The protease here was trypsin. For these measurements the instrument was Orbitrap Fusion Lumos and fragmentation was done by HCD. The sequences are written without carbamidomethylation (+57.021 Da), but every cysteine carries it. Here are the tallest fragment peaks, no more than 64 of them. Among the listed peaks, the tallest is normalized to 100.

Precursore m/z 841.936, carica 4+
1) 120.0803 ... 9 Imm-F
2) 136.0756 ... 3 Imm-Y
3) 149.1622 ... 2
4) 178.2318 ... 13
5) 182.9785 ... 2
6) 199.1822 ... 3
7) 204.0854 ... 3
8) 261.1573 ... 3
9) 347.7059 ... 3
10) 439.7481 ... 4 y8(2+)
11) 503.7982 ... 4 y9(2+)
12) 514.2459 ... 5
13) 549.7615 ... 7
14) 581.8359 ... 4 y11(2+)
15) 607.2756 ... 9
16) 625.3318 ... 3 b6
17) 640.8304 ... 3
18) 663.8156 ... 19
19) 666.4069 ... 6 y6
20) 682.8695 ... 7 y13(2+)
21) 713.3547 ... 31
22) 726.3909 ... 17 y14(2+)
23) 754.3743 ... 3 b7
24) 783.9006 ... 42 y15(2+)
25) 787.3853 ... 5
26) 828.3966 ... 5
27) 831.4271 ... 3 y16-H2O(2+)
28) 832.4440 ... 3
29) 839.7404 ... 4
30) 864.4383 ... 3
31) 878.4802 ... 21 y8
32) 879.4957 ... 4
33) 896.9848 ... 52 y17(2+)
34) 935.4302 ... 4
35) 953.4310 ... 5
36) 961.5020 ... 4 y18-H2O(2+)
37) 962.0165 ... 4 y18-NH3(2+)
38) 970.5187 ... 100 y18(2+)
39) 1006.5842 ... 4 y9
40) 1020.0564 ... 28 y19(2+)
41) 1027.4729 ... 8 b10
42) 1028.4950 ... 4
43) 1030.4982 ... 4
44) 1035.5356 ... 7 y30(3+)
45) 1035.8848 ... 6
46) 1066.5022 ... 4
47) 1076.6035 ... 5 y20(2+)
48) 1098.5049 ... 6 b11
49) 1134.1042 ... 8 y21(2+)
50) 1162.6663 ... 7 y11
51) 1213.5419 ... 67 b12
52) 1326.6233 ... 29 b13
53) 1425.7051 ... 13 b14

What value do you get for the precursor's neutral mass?
From (m/z − 1.00728) × 4 we get 3363.715 Da.

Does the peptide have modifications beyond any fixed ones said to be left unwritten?
No modifications to list.

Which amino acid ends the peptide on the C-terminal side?
R (arginine).

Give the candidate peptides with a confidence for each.
YPPPAVESDAADIVFLIDSSDGVKPDGIAHIR
Certainty: very likely, 85%
Other candidates: PYPPAVESDAADIVFLIDSSDGVKPDGIAHIR (long shot, 10%)
These differ by one swap of neighbours.